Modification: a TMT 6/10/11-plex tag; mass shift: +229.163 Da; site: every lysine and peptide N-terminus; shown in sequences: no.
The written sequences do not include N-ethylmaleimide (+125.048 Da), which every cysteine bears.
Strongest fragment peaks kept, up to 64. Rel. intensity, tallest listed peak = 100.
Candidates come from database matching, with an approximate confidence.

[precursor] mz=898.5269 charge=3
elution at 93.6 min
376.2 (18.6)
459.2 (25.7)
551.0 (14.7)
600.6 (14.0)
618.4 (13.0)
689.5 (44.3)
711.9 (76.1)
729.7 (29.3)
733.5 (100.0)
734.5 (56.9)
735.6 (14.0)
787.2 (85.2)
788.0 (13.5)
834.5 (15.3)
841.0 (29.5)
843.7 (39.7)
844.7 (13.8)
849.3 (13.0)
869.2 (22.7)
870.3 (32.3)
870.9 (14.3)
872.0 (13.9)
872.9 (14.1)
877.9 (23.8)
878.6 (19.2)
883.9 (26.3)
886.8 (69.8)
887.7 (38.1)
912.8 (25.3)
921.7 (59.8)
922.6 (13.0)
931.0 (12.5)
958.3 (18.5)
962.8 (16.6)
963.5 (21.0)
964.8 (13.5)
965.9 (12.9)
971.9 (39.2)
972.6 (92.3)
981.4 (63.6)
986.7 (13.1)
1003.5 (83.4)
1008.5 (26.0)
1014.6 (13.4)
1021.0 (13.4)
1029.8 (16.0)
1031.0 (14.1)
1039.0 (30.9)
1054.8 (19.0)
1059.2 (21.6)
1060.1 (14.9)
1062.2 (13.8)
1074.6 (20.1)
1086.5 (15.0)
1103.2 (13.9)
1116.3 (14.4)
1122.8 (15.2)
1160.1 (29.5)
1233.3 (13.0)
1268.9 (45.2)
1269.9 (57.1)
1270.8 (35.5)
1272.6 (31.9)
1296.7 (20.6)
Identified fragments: y1 +K (376.2), y4 +PLF (733.5), y5 +T (834.5), y6 +S (921.7), y7 +S (1008.5), b6(2+) (551.0), b7(2+) +V (600.6), b9(2+) +EE (729.7), b10(2+) +D (787.2), b11(2+) +L (843.7), b12(2+) +S (886.8), b14(2+) +ST (981.4), b16(2+) +PL (1086.5), b17(2+) +F (1160.1), y3-H2O (618.4), b15(2+) or b5 (1029.8), y4 iso1 (734.5), y6 iso1 (922.6)
Top hit: TIKDIAVEEDLSSTPLFK, probability 99%
Modified residues: only the fixed ones
Elemental formula: C114[13C]12H208N23[15N]3O37
Theoretical neutral mass: 2692.5507 Da
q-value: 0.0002
Taxon: Mus musculus
Neutral mass: 2692.559 Da
Order taken from the database: T1-A6, P15-L16

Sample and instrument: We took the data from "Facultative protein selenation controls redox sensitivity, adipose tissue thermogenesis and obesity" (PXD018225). Sample origin: Mus musculus. Cleavage enzyme: trypsin. Fragmentation by CID; spectra measured on LTQ Orbitrap Velos. Fragments were measured at unit resolution, so match them within 0.5 m/z.